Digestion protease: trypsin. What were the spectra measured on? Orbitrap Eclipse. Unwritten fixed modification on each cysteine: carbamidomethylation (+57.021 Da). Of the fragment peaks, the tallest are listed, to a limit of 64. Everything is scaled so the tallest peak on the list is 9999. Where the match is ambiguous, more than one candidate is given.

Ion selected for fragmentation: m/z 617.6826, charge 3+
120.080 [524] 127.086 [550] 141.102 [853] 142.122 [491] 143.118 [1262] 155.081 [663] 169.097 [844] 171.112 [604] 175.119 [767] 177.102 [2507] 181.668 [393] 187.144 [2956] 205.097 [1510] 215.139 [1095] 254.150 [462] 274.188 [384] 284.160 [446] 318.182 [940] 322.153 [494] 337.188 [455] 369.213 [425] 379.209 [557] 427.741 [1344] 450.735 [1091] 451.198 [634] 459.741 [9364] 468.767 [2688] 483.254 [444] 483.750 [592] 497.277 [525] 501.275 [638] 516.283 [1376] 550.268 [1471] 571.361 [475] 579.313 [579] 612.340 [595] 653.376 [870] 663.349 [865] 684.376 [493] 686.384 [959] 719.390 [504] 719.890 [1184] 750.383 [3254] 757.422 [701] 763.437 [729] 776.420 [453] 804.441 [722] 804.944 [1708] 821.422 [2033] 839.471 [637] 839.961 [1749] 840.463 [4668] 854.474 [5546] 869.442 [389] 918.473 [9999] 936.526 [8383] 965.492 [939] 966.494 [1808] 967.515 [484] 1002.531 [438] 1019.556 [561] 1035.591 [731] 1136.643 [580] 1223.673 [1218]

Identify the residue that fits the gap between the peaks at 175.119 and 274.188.
The observed gap, 99.069, agrees with the residue mass of valine (V), 99.068.

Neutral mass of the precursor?
From (m/z − 1.00728) × 3 we get 1850.026 Da.

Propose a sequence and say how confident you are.
LTGTAALSTVPSVLHEVR
P(correct): 99%

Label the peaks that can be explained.
175.12: y1, 187.14: a2, 215.14: b2, 254.15: b3-H2O, 274.19: y2, 284.16: VPS internal, 318.18: y5-H2O^2+, 468.77: y8^2+, 612.34: y11^2+, 653.38: y5, 839.47: y7, 936.53: y8, 1035.59: y9, 1136.64: y10, 1223.67: y11
Probably mixed in: GFLPASLVEM[Oxidation]R (2+, m/z 618.33): 205.10: b2, 322.15: y2, 451.20: y3, 550.27: y4, 663.35: y5, 686.38: b7, 750.38: y6, 821.42: y7, 918.47: y8